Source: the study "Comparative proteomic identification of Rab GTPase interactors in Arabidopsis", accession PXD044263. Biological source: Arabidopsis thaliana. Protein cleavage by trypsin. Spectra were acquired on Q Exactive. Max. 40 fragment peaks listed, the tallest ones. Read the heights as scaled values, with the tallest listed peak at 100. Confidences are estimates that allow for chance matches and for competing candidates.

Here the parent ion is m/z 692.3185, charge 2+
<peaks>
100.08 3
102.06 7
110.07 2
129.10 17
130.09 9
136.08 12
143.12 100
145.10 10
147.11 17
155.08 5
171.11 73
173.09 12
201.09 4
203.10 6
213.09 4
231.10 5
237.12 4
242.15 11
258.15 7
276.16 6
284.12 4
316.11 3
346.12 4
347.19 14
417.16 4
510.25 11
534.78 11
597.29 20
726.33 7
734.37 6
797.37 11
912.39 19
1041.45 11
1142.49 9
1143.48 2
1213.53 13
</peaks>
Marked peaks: imm. E at 102.06, y1-H2O at 129.10, y1-NH3 at 130.09, imm. Y at 136.08, a2 at 143.12, internal-AT-CO at 145.10, y1 at 147.11, internal-AT-H2O at 155.08, b2 at 171.11, internal-AT at 173.09, internal-AQ(+0.98) at 201.09, internal-TE-CO at 203.10, internal-TE-H2O at 213.09, internal-TE at 231.10, b3 at 242.15, y2-H2O at 258.15, y2 at 276.16, internal-EDA at 316.11, internal-TED at 346.12, y3 at 347.19, internal-ATED at 417.16, y4 at 510.25, y5 at 597.29, y6 at 726.33, y7 at 797.37, y8 at 912.39, y9 at 1041.45, y10 at 1142.49, y11 at 1213.53
Sequence: AVATEDAQ(+0.98)SYAEK
Confidence in the match: 99%
PTMs: deamidation on Q8 | Elemental formula: C58H90N14O25 | Calculated monoisotopic mass: 1382.6202 Da | Intensity explained: 93% | Bond coverage: 11 of 12 | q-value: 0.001 | Observed mass: 1382.622 Da | Residues whose order the peaks leave open: A1-V2